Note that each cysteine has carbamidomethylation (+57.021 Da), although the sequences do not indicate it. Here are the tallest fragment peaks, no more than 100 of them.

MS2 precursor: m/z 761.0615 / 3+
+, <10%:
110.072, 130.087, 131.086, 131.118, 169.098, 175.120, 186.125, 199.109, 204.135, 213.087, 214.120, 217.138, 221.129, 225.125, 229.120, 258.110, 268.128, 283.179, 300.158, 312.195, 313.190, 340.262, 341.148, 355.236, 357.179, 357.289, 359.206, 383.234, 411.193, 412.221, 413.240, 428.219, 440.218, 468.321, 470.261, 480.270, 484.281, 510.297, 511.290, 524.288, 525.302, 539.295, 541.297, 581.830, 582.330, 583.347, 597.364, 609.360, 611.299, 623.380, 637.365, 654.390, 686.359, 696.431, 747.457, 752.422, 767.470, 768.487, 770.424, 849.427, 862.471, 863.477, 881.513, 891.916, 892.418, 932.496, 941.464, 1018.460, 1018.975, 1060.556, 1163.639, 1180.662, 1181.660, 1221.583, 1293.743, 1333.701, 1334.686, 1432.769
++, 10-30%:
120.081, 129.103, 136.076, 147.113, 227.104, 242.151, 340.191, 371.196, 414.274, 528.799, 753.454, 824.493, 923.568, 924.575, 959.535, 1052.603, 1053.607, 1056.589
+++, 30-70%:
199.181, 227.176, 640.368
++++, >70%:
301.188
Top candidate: PENVVFYVGGYPPDFKLPSR (99%)
PTMs: none
Formula: C109H157N25O29
Matched intensity: 21%
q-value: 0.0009
Protein: Laminin subunit alpha-3 (LAMA3, Q16787)
Taxon: Homo sapiens
Precursor neutral mass: 2280.163 Da
Residues the ladder does not order: P1-E2, V5-F6, G9-Y11, P13-D14, F15-L17, P18-S19
Annotation: 175.12: y1, 359.21: y3, 747.46: y6, 959.54: y8, 480.27: y8++, 1056.59: y9, 528.80: y9++, 1333.70: y12, 1432.77: y13, 227.10: b2, 341.15: b3, 440.22: b4, 686.36: b6, 849.43: b7, 199.11: a2, 412.22: a4, 214.12: int(VGG), 313.19: int(NVV), 120.08: F immonium, 136.08: Y immonium

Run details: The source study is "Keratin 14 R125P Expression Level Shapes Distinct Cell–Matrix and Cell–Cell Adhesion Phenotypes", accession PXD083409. The sample comes from Homo sapiens. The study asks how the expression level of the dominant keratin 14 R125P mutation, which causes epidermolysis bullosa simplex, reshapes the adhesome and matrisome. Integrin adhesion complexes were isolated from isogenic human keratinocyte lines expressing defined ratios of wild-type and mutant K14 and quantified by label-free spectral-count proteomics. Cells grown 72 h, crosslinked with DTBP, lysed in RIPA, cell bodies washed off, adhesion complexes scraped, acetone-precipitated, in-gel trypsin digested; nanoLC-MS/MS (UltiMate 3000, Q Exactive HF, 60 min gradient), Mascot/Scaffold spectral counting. Sample details: material: integrin adhesion complexes from keratinocytes; time: 72 h culture; extract: DTBP-crosslinked integrin adhesion complex isolation, in-gel trypsin digestion. Protease used: trypsin. Measured on Q Exactive HF.